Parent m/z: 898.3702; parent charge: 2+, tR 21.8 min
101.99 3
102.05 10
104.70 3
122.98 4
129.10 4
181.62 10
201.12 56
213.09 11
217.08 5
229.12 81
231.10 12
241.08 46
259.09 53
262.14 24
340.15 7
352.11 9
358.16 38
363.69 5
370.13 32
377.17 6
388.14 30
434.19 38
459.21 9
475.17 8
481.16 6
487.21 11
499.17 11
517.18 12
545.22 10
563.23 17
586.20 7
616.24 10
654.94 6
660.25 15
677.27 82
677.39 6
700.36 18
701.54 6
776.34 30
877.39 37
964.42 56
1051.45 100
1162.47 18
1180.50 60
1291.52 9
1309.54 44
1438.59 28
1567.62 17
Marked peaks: 262.14 (y2 +DK); 377.17 (y3 +D); 434.19 (y4 +G); 563.23 (y5 +E); 677.27 (y6 +N); 776.34 (y7 +V); 877.39 (y8 +T); 964.42 (y9 +S); 1051.45 (y10 +S); 1180.50 (y11 +E); 1309.54 (y12 +E); 1438.59 (y13 +E); 1567.62 (y14 +E); 229.12 (b2 +VE); 358.16 (b3 +E); 487.21 (b4 +E); 616.24 (b5 +E); 129.10 (y1-H2O); 545.22 (y5-H2O); 660.25 (y6-NH3); 1291.52 (y12-H2O); 340.15 (b3-H2O); 201.12 (a2); 459.21 (a4); 217.08 (int ES); 231.10 (int EE-CO); 241.08 (int EE-H2O); 259.09 (int EE); 370.13 (int EEE-H2O); 388.14 (int EEE); 475.17 (int EEES); 517.18 (int EEEE); 102.05 (immonium E)
Assignment: VEEEEESSTVNEGDDK
Confidence: confident
Elemental formula: C70H110N18O37
Calculated mass: 1794.7279 Da
Explained intensity: 89%
Bonds covered: 13 of 15
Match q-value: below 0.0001
Neutral mass: 1794.726 Da
Residues the ladder does not order: V1-E2, D15-K16

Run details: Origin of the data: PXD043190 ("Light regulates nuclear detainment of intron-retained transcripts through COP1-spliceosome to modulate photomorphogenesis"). Sampled organism(s): Arabidopsis thaliana. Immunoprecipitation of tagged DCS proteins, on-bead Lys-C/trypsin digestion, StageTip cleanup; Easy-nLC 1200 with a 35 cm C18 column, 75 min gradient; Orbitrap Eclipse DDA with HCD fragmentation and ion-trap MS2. Conditions of this sample: genotype: DCS1 overexpression (YFP tag); treatment: immunoprecipitation bait DCS1 (YFP tag). Proteins were subjected to digestion with trypsin. Frag. method: HCD.